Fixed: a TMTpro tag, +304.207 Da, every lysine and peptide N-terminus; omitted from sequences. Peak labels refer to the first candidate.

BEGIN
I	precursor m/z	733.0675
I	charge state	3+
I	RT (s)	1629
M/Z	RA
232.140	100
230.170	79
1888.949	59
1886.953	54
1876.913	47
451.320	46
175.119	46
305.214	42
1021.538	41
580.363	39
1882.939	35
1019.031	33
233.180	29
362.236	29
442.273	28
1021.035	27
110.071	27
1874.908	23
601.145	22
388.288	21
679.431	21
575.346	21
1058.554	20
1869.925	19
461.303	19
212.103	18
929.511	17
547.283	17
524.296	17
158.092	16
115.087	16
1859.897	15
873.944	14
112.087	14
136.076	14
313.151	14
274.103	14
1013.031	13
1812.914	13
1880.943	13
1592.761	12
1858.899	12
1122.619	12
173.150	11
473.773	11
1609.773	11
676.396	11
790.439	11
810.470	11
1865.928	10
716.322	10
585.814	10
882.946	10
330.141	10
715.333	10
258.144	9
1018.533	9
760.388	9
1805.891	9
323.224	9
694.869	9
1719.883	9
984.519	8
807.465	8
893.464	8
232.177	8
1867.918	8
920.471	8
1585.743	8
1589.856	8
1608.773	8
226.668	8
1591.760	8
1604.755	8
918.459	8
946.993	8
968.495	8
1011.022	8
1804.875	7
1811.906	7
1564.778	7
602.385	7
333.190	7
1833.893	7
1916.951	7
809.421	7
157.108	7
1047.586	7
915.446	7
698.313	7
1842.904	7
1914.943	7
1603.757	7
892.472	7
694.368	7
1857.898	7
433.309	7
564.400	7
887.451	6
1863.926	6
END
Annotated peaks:
y1: 451.320
y2: 580.363
y3: 679.431
y4: 810.470
y7: 1122.619
b1: 362.236
b2: 461.303
b3: 575.346
b4: 676.396
b6: 790.439
b7²⁺: 473.773
b11²⁺: 694.368
b13²⁺: 809.421
b14²⁺: 873.944
b7-NH3: 929.511
b8-NH3: 1058.554
a2: 433.309
Imm-R-NH3: 112.087
whole tag: 305.214
b11²⁺ iso1: 694.869
Top candidate: GVNTGGREPNTMVEK, 99%
Molecular formula: C80[13C]14H159N23[15N]4O30S
Calculated mass: 2196.1818 Da
Mass error: -0.5 ppm
From protein: Transport and Golgi organization protein 1 homolog (MIA3, Q5JRA6)
Residues the ladder does not order: P9-T11

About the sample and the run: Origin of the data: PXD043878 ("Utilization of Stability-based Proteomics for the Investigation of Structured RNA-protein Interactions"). Sampled organism(s): Homo sapiens. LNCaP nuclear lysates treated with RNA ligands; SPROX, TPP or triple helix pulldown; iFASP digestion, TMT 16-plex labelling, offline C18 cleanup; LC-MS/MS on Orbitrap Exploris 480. Sample details: strain: LNCaP; material: nuclear lysate. Protein cleavage by trypsin. The peptide ions were fragmented by HCD; the mass spectrometer was Orbitrap Exploris 480.